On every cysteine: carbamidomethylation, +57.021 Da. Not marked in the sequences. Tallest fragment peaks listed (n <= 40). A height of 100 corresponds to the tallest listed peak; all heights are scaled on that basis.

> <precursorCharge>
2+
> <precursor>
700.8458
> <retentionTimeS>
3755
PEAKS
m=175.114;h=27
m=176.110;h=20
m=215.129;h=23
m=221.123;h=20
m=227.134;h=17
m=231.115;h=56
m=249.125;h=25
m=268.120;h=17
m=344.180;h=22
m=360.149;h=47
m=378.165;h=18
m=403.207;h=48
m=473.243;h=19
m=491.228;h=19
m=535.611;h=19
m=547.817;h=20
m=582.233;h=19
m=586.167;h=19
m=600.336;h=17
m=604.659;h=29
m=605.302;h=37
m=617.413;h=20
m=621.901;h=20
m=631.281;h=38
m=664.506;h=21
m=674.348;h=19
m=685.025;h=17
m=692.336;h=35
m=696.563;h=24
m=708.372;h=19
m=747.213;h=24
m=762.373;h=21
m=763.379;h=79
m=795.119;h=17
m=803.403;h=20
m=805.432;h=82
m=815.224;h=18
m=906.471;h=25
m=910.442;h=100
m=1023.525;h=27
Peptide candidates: {"FTELFASPEFGR": 0.99}
Modified residues: none
Formula: C66H93N15O19
Theoretical neutral mass: 1399.6772 Da
Precursor error: -0.1 ppm
Source protein: Phosphofructokinase domain-containing protein (TGME49_281400, S8F3K1)
Location: 1524-1535
Neutral mass: 1399.677 Da
Stretches of unproven order: F1-T2, P8-R12
Annotated peaks: 605.302 [y5] | 692.336 [y6] | 763.379 [y7] | 910.442 [y8] | 1023.525 [y9] | 249.125 [b2] | 378.165 [b3] | 491.228 [y4-NH3] | 231.115 [b2-H2O] | 473.243 [b4-H2O] | 344.180 [TEL internal]

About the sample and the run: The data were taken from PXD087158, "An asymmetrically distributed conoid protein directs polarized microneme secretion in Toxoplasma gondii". The sample was prepared from Toxoplasma gondii ME49. Experimental condition: extract: streptavidin enrichment of biotinylated proteins, in-gel tryptic digest. Digested with trypsin.